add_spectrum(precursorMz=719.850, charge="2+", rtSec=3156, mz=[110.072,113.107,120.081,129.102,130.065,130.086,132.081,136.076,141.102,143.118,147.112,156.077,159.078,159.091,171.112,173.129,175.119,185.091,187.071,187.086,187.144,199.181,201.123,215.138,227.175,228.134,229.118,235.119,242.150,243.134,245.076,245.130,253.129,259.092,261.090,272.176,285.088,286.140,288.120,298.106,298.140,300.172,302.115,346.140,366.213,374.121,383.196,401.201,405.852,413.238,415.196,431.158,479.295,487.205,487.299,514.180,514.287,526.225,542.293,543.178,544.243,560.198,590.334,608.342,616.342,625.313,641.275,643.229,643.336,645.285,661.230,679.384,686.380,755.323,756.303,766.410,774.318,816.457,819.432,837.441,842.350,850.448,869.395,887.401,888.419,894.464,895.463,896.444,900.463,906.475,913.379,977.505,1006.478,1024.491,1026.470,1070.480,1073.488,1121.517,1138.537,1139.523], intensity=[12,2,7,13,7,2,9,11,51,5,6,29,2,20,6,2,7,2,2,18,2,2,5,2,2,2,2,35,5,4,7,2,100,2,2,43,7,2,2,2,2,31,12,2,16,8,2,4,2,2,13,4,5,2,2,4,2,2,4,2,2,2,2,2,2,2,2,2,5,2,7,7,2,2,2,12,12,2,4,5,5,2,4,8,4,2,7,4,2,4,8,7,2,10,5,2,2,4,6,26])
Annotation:
ion	m/z
y_1	156.077
y_2	253.129
y_3	366.213
y_4	479.295
y_5	608.342
y_6	679.384
y_7	766.410
y_8	895.463
y_9	1024.491
y_10	1139.523
b_2	300.172
b_3	415.196
b_4	544.243
b_9	1073.488
y_2-H2O	235.119
y_9-H2O	1006.478
y_10-H2O	1121.517
b_4-H2O	526.225
a_2	272.176
int(SA)	159.078
int(LL-CO)	199.181
int(Q[+0.9840]L-CO)	215.138
int(LL)	227.175
int(Q[+0.9840]L)	243.134
int(DE)	245.076
int(EE)	259.092
int(ESA)	288.120
int(WD)	302.115
int(DEE)	374.121
int(SAQ[+0.9840]L)	401.201
int(WDE)	431.158
int(WDEE)	560.198
H immonium	110.072
W immonium	159.091
Match: LWDEESAQ[+0.9840]LLPH (prob. 0.90)
PTMs: deamidation on Q8 | Theoretical neutral mass: 1437.6776 Da | Backbone bonds with an ion: 10 of 11 | From protein: Protein phosphatase Slingshot homolog 3 (SSH3, Q8TE77) | Position in protein: 380-391 | Measured neutral mass: 1437.685 Da | Stretches of unproven order: L1-W2

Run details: The sample derives from Homo sapiens. Tandem mass spectra were obtained by HCD.